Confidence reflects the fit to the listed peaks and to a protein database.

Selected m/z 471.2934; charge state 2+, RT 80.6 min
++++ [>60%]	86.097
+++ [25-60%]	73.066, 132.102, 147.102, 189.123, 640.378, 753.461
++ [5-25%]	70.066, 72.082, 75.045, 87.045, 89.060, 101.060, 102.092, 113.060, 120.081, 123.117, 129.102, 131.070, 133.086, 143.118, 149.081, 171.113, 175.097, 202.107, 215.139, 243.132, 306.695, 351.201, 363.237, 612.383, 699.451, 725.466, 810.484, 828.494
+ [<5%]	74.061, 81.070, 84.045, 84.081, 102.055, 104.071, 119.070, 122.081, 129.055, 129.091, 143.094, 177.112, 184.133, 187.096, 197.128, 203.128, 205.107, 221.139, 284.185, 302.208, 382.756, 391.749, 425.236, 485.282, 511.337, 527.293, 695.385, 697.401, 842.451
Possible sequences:
  LEARGILGL [99%]
Modified residues: none; Calculated mass: 940.5706 Da; Intensity explained: 47%; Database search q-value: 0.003; Protein match: Cell division control protein 6 homolog (CDC6, Q99741); Residues: 513-521; Species: Homo sapiens; Neutral mass: 940.572 Da; Residues the ladder does not order: A3-G5
Fragment ions:
86.097: immonium L/I
189.123: y2
132.102: y1
753.461: b7
640.378: b6
810.484: b8
699.451: y7
215.139: a2
828.494: y8
725.466: a7
612.383: a6
171.113: y2-H2O
243.132: b2
102.055: immonium E
302.208: y3
527.293: b5
84.045: immonium E-H2O

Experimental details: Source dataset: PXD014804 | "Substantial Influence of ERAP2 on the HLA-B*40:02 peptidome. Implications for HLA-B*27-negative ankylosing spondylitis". Taxonomy: Homo sapiens. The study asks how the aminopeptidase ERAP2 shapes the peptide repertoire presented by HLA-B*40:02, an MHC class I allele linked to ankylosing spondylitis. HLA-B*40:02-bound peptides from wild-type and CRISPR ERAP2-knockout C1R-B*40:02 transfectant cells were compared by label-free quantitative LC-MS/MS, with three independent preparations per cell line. A protease was not used on the sample before the peptides were measured. Recorded with HCD fragmentation (instrument: Q Exactive).